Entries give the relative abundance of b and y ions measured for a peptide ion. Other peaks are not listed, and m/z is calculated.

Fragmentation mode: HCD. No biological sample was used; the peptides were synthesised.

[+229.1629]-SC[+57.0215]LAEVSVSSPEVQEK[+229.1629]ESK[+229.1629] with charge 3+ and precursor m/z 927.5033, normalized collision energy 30
mass_to_charge=317.202 | RelativeIntensity=21 | id=b1
mass_to_charge=376.276 | RelativeIntensity=29 | id=y1
mass_to_charge=463.308 | RelativeIntensity=39 | id=y2
mass_to_charge=475.308 | RelativeIntensity=44 | id=y4 2+
mass_to_charge=477.233 | RelativeIntensity=25 | id=b2
mass_to_charge=539.829 | RelativeIntensity=17 | id=y5 2+
mass_to_charge=590.317 | RelativeIntensity=37 | id=b3
mass_to_charge=592.350 | RelativeIntensity=19 | id=y3
mass_to_charge=603.858 | RelativeIntensity=33 | id=y6 2+
mass_to_charge=653.393 | RelativeIntensity=53 | id=y7 2+
mass_to_charge=661.354 | RelativeIntensity=45 | id=b4
mass_to_charge=766.440 | RelativeIntensity=100 | id=y9 2+
mass_to_charge=790.397 | RelativeIntensity=80 | id=b5
mass_to_charge=809.956 | RelativeIntensity=53 | id=y10 2+
mass_to_charge=853.472 | RelativeIntensity=72 | id=y11 2+
mass_to_charge=889.465 | RelativeIntensity=70 | id=b6
mass_to_charge=903.006 | RelativeIntensity=27 | id=y12 2+
mass_to_charge=946.522 | RelativeIntensity=92 | id=y13 2+
mass_to_charge=949.608 | RelativeIntensity=18 | id=y4
mass_to_charge=976.497 | RelativeIntensity=51 | id=b7
mass_to_charge=996.057 | RelativeIntensity=63 | id=y14 2+
mass_to_charge=1060.578 | RelativeIntensity=43 | id=y15 2+
mass_to_charge=1075.566 | RelativeIntensity=29 | id=b8
mass_to_charge=1078.651 | RelativeIntensity=23 | id=y5
mass_to_charge=1095.080 | RelativeIntensity=21 | id=b16 2+
mass_to_charge=1096.097 | RelativeIntensity=49 | id=y16 2+
mass_to_charge=1152.639 | RelativeIntensity=17 | id=y17 2+
mass_to_charge=1159.601 | RelativeIntensity=39 | id=b17 2+
mass_to_charge=1162.598 | RelativeIntensity=38 | id=b9
mass_to_charge=1203.117 | RelativeIntensity=18 | id=b18 2+
mass_to_charge=1206.709 | RelativeIntensity=35 | id=y6
mass_to_charge=1232.654 | RelativeIntensity=33 | id=y18 2+
mass_to_charge=1249.630 | RelativeIntensity=34 | id=b10
mass_to_charge=1305.778 | RelativeIntensity=9 | id=y7
mass_to_charge=1475.725 | RelativeIntensity=17 | id=b12
mass_to_charge=1531.873 | RelativeIntensity=39 | id=y9
mass_to_charge=1574.793 | RelativeIntensity=8 | id=b13
mass_to_charge=1705.937 | RelativeIntensity=16 | id=y11

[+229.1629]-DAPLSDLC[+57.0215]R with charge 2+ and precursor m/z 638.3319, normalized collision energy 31
mass_to_charge=175.119 | RelativeIntensity=25 | id=y1
mass_to_charge=335.150 | RelativeIntensity=4 | id=y2
mass_to_charge=345.197 | RelativeIntensity=43 | id=b1
mass_to_charge=416.234 | RelativeIntensity=34 | id=b2
mass_to_charge=448.234 | RelativeIntensity=100 | id=y3
mass_to_charge=513.287 | RelativeIntensity=3 | id=b3
mass_to_charge=563.261 | RelativeIntensity=2 | id=y4
mass_to_charge=626.371 | RelativeIntensity=13 | id=b4
mass_to_charge=650.293 | RelativeIntensity=4 | id=y5
mass_to_charge=713.403 | RelativeIntensity=8 | id=b5
mass_to_charge=763.377 | RelativeIntensity=1 | id=y6
mass_to_charge=828.430 | RelativeIntensity=99 | id=b6
mass_to_charge=860.429 | RelativeIntensity=37 | id=y7
mass_to_charge=931.467 | RelativeIntensity=46 | id=y8
mass_to_charge=941.514 | RelativeIntensity=25 | id=b7
mass_to_charge=1101.545 | RelativeIntensity=12 | id=b8

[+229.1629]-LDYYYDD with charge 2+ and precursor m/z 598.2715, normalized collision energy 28
mass_to_charge=134.045 | RelativeIntensity=11 | id=y1
mass_to_charge=249.072 | RelativeIntensity=37 | id=y2
mass_to_charge=343.254 | RelativeIntensity=3 | id=b1
mass_to_charge=412.135 | RelativeIntensity=5 | id=y3
mass_to_charge=458.281 | RelativeIntensity=15 | id=b2
mass_to_charge=621.345 | RelativeIntensity=45 | id=b3
mass_to_charge=784.408 | RelativeIntensity=100 | id=b4
mass_to_charge=947.471 | RelativeIntensity=31 | id=b5
mass_to_charge=1062.498 | RelativeIntensity=8 | id=b6

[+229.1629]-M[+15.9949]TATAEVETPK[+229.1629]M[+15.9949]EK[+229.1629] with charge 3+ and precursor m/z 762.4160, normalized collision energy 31
mass_to_charge=376.276 | RelativeIntensity=42 | id=y1
mass_to_charge=377.206 | RelativeIntensity=38 | id=b1
mass_to_charge=478.253 | RelativeIntensity=12 | id=b2
mass_to_charge=505.318 | RelativeIntensity=20 | id=y2
mass_to_charge=549.290 | RelativeIntensity=18 | id=b3
mass_to_charge=553.836 | RelativeIntensity=100 | id=y5 2+
mass_to_charge=604.360 | RelativeIntensity=95 | id=y6 2+
mass_to_charge=650.338 | RelativeIntensity=17 | id=b4
mass_to_charge=652.354 | RelativeIntensity=13 | id=y3
mass_to_charge=668.881 | RelativeIntensity=21 | id=y7 2+
mass_to_charge=718.415 | RelativeIntensity=53 | id=y8 2+
mass_to_charge=721.375 | RelativeIntensity=22 | id=b5
mass_to_charge=782.936 | RelativeIntensity=12 | id=y9 2+
mass_to_charge=817.447 | RelativeIntensity=14 | id=b11 2+
mass_to_charge=818.455 | RelativeIntensity=31 | id=y10 2+
mass_to_charge=850.418 | RelativeIntensity=62 | id=b6
mass_to_charge=868.979 | RelativeIntensity=24 | id=y11 2+
mass_to_charge=890.965 | RelativeIntensity=5 | id=b12 2+
mass_to_charge=904.497 | RelativeIntensity=86 | id=y12 2+
mass_to_charge=949.486 | RelativeIntensity=26 | id=b7
mass_to_charge=955.021 | RelativeIntensity=49 | id=y13 2+
mass_to_charge=1078.529 | RelativeIntensity=45 | id=b8
mass_to_charge=1106.664 | RelativeIntensity=44 | id=y5
mass_to_charge=1179.576 | RelativeIntensity=33 | id=b9
mass_to_charge=1207.712 | RelativeIntensity=11 | id=y6
mass_to_charge=1336.755 | RelativeIntensity=9 | id=y7

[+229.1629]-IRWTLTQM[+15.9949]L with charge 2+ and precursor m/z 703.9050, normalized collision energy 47
mass_to_charge=132.102 | RelativeIntensity=53 | id=y1
mass_to_charge=279.137 | RelativeIntensity=19 | id=y2
mass_to_charge=343.254 | RelativeIntensity=100 | id=b1
mass_to_charge=393.745 | RelativeIntensity=75 | id=b4 2+
mass_to_charge=450.287 | RelativeIntensity=40 | id=b5 2+
mass_to_charge=499.355 | RelativeIntensity=60 | id=b2
mass_to_charge=500.811 | RelativeIntensity=72 | id=b6 2+
mass_to_charge=564.840 | RelativeIntensity=53 | id=b7 2+
mass_to_charge=685.435 | RelativeIntensity=13 | id=b3
mass_to_charge=786.482 | RelativeIntensity=45 | id=b4
mass_to_charge=899.566 | RelativeIntensity=30 | id=b5
mass_to_charge=1000.614 | RelativeIntensity=36 | id=b6
mass_to_charge=1128.673 | RelativeIntensity=13 | id=b7